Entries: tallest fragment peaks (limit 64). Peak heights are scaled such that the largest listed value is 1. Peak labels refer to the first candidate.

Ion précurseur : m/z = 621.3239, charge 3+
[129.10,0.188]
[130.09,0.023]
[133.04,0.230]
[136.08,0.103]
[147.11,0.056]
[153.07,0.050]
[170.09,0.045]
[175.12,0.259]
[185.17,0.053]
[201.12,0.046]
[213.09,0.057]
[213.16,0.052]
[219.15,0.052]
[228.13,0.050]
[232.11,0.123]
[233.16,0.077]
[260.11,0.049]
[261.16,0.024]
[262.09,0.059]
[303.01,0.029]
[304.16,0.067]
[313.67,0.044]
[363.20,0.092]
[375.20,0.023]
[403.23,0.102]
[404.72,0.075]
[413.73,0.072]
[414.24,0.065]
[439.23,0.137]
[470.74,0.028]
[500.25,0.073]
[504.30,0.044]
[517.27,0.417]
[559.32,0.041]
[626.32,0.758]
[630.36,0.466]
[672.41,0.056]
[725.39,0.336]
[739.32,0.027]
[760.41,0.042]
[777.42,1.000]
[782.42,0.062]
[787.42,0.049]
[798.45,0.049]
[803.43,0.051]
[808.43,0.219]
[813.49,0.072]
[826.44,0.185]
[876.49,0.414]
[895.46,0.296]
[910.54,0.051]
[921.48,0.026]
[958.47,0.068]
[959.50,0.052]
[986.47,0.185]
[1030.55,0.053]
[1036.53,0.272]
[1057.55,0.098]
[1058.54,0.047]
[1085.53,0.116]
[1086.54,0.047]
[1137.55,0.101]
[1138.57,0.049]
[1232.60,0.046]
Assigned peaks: y1 (175.12), y2 (304.16), y3 (403.23), y4 (517.27), y5 (630.36), y6 (777.42), y7 (876.49), y8 (1036.53), b4 (414.24), b6 (626.32), b6 2+ (313.67), b7 (725.39), b7 2+ (363.20), b8 (826.44), b8 2+ (413.73), b9 (986.47), b10 (1085.53), b11 (1232.60), y4-NH3 (500.25), b8-H2O (808.43), b8-H2O 2+ (404.72), a9 (958.47), int. VT (201.12), int. PD (213.09), int. LN (228.13), int. C(cam)V-CO (232.11), int. FL-CO (233.16), int. C(cam)V (260.11), int. FL (261.16), int. TC(cam) (262.09), int. FLN (375.20), imm. C(cam) (133.04)
ID: IRGSPDVTC(cam)VFLNVER (confidence 99%)
Mods: carbamidomethylation on C9 | Elemental formula: C80H132N24O25S | Calculated mass: 1860.9516 Da | Error: -0.9 ppm | Share of listed intensity explained: 74% | Observed mass: 1860.950 Da | Stretches of unproven order: I1-S4, P5-D6

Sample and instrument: The sample was obtained from Homo sapiens. Fragmentation | HCD.